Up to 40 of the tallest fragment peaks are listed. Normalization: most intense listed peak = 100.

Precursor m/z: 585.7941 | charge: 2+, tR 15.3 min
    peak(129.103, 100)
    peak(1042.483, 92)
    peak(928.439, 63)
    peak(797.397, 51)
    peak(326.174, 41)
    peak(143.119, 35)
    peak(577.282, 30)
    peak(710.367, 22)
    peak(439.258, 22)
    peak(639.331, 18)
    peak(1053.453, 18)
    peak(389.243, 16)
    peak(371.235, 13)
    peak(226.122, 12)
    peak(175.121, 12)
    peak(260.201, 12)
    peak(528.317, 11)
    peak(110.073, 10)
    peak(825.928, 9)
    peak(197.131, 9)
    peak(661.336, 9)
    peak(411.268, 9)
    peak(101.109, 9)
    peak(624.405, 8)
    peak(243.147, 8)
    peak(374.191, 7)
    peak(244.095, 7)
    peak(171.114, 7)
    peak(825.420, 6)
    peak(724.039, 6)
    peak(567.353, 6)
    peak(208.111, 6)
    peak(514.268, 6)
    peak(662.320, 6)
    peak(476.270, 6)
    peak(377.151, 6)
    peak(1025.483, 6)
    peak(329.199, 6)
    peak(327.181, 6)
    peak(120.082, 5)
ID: KNMSAYFGPR (prob. 99%)
PTMs: none
Precursor mass error: +7.2 ppm
Bonds covered: 8 of 9
Protein match: Beta-lactamase domain protein (DEACI_2376, A0A8S0W8B6)
Location: 90-99
Protein's organism: Acididesulfobacillus acetoxydans
Interpreted peaks: 101.109: a1 | 120.082: immonium F | 175.121: y1 | 226.122: b2-NH3 | 243.147: b2 | 329.199: y3 | 374.191: b3 | 476.270: y4 | 577.282: precursor-NH3(2+) | 639.331: y5 | 710.367: y6 | 797.397: y7 | 928.439: y8 | 1042.483: y9

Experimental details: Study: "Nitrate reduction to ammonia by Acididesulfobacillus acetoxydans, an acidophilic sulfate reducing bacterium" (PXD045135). Sample species: Acididesulfobacillus acetoxydans. Acididesulfobacillus acetoxydans, an acidophilic sulfate reducer, was grown with nitrate or sulfate as electron acceptor to find enzymes of dissimilatory nitrate reduction to ammonium. Comparative proteomics of four biological replicates per condition was performed. Peptides were produced with trypsin as the protease. These are HCD spectra acquired on Orbitrap Exploris 480.